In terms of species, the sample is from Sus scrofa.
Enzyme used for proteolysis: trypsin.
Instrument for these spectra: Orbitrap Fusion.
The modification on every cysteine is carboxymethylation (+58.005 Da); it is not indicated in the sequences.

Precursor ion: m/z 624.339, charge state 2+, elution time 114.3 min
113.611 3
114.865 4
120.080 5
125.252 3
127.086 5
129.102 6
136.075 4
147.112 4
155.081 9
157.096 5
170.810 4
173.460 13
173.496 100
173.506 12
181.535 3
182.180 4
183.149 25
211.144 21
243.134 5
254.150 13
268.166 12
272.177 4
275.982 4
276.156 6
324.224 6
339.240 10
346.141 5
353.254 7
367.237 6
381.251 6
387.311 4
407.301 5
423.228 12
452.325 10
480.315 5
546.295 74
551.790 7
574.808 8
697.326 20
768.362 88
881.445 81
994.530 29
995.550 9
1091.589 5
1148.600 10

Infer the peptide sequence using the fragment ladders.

Converting the precursor at m/z 624.339 (2+) to neutral mass gives 1246.663 Da.

Here is the y series, read from the C-terminus and starting from water plus a proton (19.018):
y1 147.112: +128.094 = K
y2 276.156: +129.044 = E
y3 423.228: +147.072 = F
y5 697.326: +274.098 = a mass that would fit C(+58.01) + L/I, or H + H
y6 768.362: +71.036 = A
y7 881.445: +113.083 = L/I
y8 994.530: +113.085 = L/I
y9 1091.589: +97.059 = P
y10 1148.600: +57.011 = G
The whole peptide (MH+) lies 99.07 above the last y ion, matching V

Reading from the N-terminal end, the b series starts at a proton (1.007):
b? 157.096: +156.089 = a mass that would fit R, or G + V
b? 254.150: +97.054 = P
b? 367.237: +113.087 = L/I
b? 480.315: +113.078 = L/I

From these steps alone: VGPLLA[274.098]FEK. Read L as L or I.

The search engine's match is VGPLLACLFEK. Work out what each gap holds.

274.098 Da is C[Carboxymethyl]L, whose residues add up to 274.099.
Whole peptide: calculated 1246.663 Da, measured 1246.663.

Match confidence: confident
Identified fragments:
147.112 y1
276.156 y2
423.228 y3
697.326 y5
768.362 y6
881.445 y7
994.530 y8
1091.589 y9
546.295 y9++
1148.600 y10
574.808 y10++
157.096 b2
254.150 b3
367.237 b4
480.315 b5
129.102 a2
339.240 a4
452.325 a5
127.086 int GP-CO
155.081 int GP
183.149 int PL-CO
211.144 int PL
268.166 int GPL
346.141 int LAC
381.251 int GPLL
120.080 Imm-F